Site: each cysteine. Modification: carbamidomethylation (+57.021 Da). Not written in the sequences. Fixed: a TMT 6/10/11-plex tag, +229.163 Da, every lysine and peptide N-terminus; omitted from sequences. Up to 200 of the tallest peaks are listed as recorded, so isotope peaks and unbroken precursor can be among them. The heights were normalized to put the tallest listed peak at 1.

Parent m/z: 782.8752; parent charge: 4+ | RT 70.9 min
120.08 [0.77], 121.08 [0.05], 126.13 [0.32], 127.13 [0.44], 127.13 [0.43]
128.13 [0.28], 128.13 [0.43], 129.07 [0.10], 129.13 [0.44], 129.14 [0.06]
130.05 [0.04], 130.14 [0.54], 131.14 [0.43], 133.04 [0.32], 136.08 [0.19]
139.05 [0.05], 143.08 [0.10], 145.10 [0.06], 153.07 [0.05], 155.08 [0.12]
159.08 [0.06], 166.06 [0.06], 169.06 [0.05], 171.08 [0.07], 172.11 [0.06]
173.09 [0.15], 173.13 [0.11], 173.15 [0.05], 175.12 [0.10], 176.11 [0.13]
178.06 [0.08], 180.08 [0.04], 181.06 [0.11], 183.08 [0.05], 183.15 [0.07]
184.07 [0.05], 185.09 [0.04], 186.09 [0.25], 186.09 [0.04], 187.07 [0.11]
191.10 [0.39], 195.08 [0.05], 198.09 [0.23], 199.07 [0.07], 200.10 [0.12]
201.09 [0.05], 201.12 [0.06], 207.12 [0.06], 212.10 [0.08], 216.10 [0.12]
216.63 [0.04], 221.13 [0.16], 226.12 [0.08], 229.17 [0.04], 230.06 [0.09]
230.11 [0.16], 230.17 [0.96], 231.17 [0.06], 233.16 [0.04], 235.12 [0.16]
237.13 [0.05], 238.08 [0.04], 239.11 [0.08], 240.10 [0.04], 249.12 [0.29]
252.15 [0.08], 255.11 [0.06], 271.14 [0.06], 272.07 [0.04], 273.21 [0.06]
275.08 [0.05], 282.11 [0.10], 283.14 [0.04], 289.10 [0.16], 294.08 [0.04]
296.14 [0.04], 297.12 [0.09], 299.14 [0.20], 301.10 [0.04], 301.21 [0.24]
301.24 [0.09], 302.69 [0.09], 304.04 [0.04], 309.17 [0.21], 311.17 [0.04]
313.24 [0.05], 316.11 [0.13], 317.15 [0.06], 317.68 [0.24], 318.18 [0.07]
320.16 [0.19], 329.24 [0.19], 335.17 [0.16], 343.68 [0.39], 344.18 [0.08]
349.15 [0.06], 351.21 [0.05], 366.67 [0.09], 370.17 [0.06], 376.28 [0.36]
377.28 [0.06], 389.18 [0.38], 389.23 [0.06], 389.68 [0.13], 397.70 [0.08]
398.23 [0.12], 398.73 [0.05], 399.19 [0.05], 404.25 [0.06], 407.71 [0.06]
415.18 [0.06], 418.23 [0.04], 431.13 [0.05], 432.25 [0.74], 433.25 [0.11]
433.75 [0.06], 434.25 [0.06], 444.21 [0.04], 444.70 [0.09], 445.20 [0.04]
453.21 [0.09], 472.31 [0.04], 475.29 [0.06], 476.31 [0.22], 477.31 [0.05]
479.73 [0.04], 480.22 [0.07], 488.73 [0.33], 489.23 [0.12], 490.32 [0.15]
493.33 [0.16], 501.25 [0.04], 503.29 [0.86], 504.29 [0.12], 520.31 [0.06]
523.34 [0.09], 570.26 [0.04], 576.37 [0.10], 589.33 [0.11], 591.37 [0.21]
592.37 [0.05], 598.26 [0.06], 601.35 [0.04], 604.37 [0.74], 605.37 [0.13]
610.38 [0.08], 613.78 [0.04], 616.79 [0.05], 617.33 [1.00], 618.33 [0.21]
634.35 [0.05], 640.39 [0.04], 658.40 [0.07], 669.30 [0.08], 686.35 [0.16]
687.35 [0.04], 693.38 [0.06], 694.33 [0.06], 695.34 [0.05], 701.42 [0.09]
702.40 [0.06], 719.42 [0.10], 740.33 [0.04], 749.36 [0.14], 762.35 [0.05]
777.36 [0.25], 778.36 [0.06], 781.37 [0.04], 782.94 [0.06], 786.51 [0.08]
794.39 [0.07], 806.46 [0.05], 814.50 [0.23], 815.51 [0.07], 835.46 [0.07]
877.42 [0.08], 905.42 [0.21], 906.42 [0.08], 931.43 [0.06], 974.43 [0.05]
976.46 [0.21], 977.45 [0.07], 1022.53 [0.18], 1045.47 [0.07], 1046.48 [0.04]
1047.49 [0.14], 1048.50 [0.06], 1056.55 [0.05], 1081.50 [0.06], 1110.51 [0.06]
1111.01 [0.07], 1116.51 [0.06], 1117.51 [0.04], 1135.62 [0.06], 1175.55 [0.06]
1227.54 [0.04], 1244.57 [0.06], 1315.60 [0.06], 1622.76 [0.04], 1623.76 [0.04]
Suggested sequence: AMANCQAAQGQYVHTGSSGAAATQSLFTA
Confidence: 0.90
Modifications: only the fixed ones
Error: +2.0 ppm
Backbone bonds with an ion: 12 of 28
Residues whose order the peaks leave open: G10-V13, H14-A20, A21-F27, T28-A29
Peak annotations: imm F 120.08; imm F isotope 121.08; reporter 126.13; reporter 127.13; reporter 127.13; reporter 128.13; reporter 128.13; reporter 129.13; reporter 129.14; reporter 130.14; reporter 131.14; imm C(cam) 133.04; imm Y 136.08; y(2)-H2O 173.09; y(2) 191.10; internal-SGA-H2O 198.09; internal-GAA 200.10; internal-SGA 216.10; cleaved tag 230.17; cleaved tag isotope 231.17; internal-QAA 271.14; a(1) 273.21; internal-HTG 296.14; internal-TQS-H2O 299.14; b(1) 301.21; internal-TQS 317.15; y(3)-H2O 320.16; internal-GQY 349.15; a(2) 404.25; b(2) 432.25; b(2) isotope 433.25; b(2) 2nd isotope 434.25; a(3) 475.29; internal-YVHT 501.25; b(3) 503.29; b(3) isotope 504.29; a(4) 589.33; b(4) 617.33; b(4) isotope 618.33; a(5) 749.36; b(5) 777.36; b(5) isotope 778.36; y(17)-H2O 2+ 794.39; a(6) 877.42; b(6) 905.42; b(6) isotope 906.42; b(7) 976.46; b(7) isotope 977.45; b(8) 1047.49; b(8) isotope 1048.50; b(20) 2+ 1110.51; b(20) 2+ isotope 1111.01; b(9) 1175.55; b(13) 1622.76; b(13) isotope 1623.76

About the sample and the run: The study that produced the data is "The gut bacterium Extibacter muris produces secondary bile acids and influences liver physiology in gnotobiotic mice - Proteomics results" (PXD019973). Source species: Mus musculus. Protease for the digest: trypsin. Source instrument: Q Exactive HF.